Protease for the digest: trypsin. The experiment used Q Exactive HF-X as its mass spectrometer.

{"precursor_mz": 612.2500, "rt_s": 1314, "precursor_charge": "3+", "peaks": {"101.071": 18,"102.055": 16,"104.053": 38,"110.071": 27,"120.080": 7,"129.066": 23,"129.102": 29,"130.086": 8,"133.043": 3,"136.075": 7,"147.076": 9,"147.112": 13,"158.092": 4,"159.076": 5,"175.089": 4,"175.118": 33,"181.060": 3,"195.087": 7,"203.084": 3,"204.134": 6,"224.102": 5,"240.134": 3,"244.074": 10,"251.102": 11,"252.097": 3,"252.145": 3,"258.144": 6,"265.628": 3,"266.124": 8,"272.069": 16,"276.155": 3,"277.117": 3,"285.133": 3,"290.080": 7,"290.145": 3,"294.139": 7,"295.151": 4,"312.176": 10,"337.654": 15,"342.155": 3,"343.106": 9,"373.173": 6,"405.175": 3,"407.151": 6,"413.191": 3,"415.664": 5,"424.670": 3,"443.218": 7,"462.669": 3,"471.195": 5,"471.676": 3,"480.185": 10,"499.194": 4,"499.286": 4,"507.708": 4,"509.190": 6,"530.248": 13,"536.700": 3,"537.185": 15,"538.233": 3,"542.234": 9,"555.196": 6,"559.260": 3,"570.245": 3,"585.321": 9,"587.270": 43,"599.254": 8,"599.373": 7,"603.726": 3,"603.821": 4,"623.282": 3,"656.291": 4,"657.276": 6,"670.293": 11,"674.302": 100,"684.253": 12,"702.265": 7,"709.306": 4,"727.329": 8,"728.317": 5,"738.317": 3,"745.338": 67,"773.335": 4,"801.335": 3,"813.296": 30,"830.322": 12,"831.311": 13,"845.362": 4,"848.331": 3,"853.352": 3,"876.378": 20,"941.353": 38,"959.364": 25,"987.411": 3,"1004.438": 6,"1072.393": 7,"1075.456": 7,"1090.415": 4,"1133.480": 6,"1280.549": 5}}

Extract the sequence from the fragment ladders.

The precursor ion (m/z 612.2500, charge 3+) has a neutral mass of 1833.728 Da.

With water plus a proton (19.018) as the starting point, the y ladder from the C-terminus reads:
y1 175.118: +156.100 = R
y2 312.176: +137.058 = H
y3 443.218: +131.042 = M
y4 530.248: +87.030 = S
y5 587.270: +57.022 = G
y6 674.302: +87.032 = S
y7 745.338: +71.036 = A
y8 876.378: +131.040 = M
y9 1004.438: +128.060 = Q
y10 1133.480: +129.042 = E
y11 1280.549: +147.069 = F
Last y -> MH+ (whole peptide): 554.19 = an open gap

b series read N-terminus first; origin at a proton (1.007):
b2 290.080: +289.073 = a gap (could be C(+57.02) + E, in either order)
b? 555.196: +265.116 = a gap (could be H + Q, in either order)
b? 702.265: +147.069 = F
b? 831.311: +129.046 = E
b? 959.364: +128.053 = Q

The steps fix (289.073 Da)(265.116 Da)FEQMASGSMHR, where a mass stands for residues that they leave open.

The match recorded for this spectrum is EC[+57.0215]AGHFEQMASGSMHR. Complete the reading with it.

The gap of 289.073 is EC[+57.0215], calculated 289.073.
The gap of 265.116 is AGH, calculated 265.117.
The peptide's calculated mass is 1833.735 Da.

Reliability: 99%
Interpreted peaks: 101.07 -> imm. Q; 102.06 -> a1; 104.05 -> imm. M; 110.07 -> imm. H; 120.08 -> imm. F; 129.07 -> internal AG; 133.04 -> imm. C(cam); 158.09 -> y1-17; 159.08 -> internal AS; 175.09 -> internal MA-28; 175.12 -> y1; 195.09 -> internal GH; 203.08 -> internal MA; 265.63 -> y4^2; 266.12 -> internal AGH; 272.07 -> b2-18; 277.12 -> internal FE; 285.13 -> y5-18^2; 290.08 -> b2; 294.14 -> y5^2; 295.15 -> y2-17; 312.18 -> y2; 337.65 -> y6^2; 342.16 -> internal GHF; 343.11 -> b3-18; 373.17 -> y7^2; 405.18 -> internal FEQ; 407.15 -> b7-18^2; 413.19 -> internal AGHF; 443.22 -> y3; 471.20 -> internal GHFE; 471.68 -> b8-17^2; 480.19 -> b8^2; 530.25 -> y4; 536.70 -> b9-18^2; 537.19 -> b5-18; 542.23 -> internal HFEQ; 555.20 -> b5; 570.25 -> y5-17; 587.27 -> y5; 656.29 -> y6-18; 657.28 -> y6-17; 674.30 -> y6; 684.25 -> b6-18; 702.27 -> b6; 709.31 -> y12^2; 727.33 -> y7-18; 728.32 -> y7-17; 745.34 -> y7; 773.34 -> y14^2; 813.30 -> b7-18; 831.31 -> b7; 853.35 -> y15^2; 876.38 -> y8; 941.35 -> b8-18; 959.36 -> b8; 987.41 -> y9-17; 1004.44 -> y9; 1072.39 -> b9-18; 1133.48 -> y10; 1280.55 -> y11